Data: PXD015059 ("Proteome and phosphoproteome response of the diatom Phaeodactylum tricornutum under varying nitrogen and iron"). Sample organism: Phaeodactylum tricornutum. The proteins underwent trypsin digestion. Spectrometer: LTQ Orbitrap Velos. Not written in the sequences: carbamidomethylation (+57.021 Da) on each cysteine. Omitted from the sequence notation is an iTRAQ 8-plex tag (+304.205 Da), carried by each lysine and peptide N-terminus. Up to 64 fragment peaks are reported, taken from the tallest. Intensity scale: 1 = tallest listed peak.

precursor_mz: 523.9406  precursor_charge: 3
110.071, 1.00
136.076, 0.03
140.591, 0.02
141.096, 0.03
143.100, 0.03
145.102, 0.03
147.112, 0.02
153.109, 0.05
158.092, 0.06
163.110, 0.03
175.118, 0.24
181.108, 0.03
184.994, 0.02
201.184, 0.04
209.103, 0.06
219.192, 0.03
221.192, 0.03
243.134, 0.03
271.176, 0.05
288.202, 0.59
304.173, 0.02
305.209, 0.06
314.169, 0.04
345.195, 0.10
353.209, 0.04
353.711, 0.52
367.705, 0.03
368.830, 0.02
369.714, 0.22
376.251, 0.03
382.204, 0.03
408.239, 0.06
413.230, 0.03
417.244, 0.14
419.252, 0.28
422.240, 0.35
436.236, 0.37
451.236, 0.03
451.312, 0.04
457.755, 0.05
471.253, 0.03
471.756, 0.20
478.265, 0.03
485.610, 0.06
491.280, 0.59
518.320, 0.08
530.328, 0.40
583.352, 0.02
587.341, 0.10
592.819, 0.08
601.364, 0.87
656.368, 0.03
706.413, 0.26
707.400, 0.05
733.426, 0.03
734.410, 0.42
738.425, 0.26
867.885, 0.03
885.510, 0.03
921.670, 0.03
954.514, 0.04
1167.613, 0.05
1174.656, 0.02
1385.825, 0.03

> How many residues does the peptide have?
10 residues.

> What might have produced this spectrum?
{"NVS(ph)FHAIEIR": "99%"}

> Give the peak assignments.
110.071	H immonium
158.092	y1-NH3
175.118	y1
181.108	int HA-CO
209.103	int HA
243.134	int IE
271.176	y2-NH3
288.202	y2
305.209	tag ion
314.169	int AIE
369.714	y6(2+)
417.244	y3
419.252	b1
436.236	b5-H3PO4(2+)
471.756	b6-H3PO4(2+)
491.280	p-H3PO4(3+)
518.320	b2
530.328	y4
583.352	y5-H2O
587.341	b3-H3PO4
592.819	b8-H3PO4(2+)
601.364	y5
734.410	b4-H3PO4
738.425	y6
954.514	y8-H3PO4

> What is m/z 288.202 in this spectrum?
The identity of the m/z 288.202 peak is y2: the last 2 residues (IR), charge 1+.

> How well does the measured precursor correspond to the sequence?
The calculated m/z is 523.9412, so the error is -1.2 ppm.